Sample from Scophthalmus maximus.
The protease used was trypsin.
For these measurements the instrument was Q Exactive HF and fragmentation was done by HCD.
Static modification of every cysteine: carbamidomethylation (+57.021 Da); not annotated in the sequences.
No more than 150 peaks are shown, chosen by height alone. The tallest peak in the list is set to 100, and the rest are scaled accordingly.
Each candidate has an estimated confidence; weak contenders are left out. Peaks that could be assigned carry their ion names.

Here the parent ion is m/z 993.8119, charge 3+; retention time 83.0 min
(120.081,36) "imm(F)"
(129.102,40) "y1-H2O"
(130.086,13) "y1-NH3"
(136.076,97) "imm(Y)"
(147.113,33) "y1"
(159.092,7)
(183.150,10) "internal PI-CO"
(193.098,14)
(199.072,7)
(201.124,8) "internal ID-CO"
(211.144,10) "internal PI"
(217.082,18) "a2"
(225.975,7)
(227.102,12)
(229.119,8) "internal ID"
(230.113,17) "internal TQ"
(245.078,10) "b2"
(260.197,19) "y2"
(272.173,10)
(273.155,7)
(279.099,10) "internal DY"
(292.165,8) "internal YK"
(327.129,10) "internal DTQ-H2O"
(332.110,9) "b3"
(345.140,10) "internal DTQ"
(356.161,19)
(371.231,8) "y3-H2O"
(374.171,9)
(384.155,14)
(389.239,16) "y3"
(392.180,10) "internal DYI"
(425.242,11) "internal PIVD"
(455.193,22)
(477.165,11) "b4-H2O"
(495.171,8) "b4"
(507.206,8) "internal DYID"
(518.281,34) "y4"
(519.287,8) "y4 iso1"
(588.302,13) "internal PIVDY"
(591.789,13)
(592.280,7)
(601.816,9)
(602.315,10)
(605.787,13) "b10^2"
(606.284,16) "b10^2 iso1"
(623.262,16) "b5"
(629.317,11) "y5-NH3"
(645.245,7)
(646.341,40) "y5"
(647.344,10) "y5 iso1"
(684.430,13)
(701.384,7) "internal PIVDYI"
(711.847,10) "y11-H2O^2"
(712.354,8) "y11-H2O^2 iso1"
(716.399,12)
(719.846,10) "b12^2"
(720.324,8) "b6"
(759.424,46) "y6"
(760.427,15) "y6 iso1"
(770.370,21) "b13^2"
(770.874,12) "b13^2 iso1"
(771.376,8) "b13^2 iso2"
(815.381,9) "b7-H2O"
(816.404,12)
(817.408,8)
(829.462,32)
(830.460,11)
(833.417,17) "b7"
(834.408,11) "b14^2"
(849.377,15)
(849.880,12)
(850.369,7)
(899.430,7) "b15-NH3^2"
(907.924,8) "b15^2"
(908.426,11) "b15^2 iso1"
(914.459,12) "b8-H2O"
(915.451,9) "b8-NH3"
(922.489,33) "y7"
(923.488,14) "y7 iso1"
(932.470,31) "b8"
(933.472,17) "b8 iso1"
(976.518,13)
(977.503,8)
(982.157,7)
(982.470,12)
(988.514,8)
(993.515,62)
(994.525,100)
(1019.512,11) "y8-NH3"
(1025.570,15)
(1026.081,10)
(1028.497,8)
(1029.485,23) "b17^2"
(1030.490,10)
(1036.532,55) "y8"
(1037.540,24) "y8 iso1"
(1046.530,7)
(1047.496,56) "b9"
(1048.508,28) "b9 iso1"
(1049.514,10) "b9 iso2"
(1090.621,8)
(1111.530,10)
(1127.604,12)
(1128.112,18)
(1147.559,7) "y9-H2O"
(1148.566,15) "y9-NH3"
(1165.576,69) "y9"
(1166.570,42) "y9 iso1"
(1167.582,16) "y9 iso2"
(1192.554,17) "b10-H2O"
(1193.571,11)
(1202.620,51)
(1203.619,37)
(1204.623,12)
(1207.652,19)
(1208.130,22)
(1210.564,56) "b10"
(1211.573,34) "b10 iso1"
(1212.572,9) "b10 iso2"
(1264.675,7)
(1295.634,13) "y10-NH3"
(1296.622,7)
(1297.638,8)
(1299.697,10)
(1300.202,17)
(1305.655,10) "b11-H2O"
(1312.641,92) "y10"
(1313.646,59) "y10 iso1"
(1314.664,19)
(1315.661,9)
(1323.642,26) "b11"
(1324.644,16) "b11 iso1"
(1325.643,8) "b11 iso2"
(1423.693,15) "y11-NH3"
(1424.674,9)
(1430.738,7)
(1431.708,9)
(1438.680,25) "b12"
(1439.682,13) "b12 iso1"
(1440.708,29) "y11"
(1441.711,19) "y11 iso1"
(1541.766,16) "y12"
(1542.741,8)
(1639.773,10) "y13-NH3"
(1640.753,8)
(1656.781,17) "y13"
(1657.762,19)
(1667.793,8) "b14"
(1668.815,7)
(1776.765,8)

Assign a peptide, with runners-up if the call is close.
EDSYKPIVDYIDTQFENYLQEELK
How sure: 0.99

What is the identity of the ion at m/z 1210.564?
At m/z 1210.564: b10, corresponding to the first 10 residues (EDSYKPIVDY), charge 1+.